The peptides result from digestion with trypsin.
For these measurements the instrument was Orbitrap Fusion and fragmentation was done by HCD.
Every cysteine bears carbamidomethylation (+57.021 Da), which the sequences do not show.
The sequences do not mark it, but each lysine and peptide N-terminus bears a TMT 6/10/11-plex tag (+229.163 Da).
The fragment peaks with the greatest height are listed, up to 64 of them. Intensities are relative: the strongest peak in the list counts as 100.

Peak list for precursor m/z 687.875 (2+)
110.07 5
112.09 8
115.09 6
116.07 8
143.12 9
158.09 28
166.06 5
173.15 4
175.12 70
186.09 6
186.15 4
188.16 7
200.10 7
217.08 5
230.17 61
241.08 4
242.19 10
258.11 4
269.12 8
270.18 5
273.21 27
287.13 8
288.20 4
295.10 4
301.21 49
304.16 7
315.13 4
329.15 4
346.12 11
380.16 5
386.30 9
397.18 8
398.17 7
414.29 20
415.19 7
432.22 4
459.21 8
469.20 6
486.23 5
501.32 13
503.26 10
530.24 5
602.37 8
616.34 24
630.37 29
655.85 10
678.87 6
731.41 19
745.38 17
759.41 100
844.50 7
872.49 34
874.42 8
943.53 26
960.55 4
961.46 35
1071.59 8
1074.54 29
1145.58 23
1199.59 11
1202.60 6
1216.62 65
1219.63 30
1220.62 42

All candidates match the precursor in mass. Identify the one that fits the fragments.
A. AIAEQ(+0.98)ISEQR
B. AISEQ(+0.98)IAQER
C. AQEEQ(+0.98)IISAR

It's B: AISEQ(+0.98)IAQER.

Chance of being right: 0.99
Annotation:
112.09  imm(R-NH3)
158.09  y1-NH3
175.12  y1
200.10  internal-AQ
217.08  internal-SE
230.17  tag ion
258.11  internal-QE
273.21  a1
287.13  y2-NH3
301.21  b1
304.16  y2
329.15  internal-AQE
346.12  internal-SEQ(+0.98)
386.30  a2
414.29  b2
415.19  y3-NH3
432.22  y3
459.21  internal-ISEQ(+0.98)
486.23  y4-NH3
501.32  b3
503.26  y4
602.37  a4
616.34  y5
630.37  b4
678.87  precursor-H2O++
731.41  a5
745.38  y6
759.41  b5
844.50  a6
872.49  b6
874.42  y7
943.53  b7
961.46  y8
1071.59  b8
1074.54  y9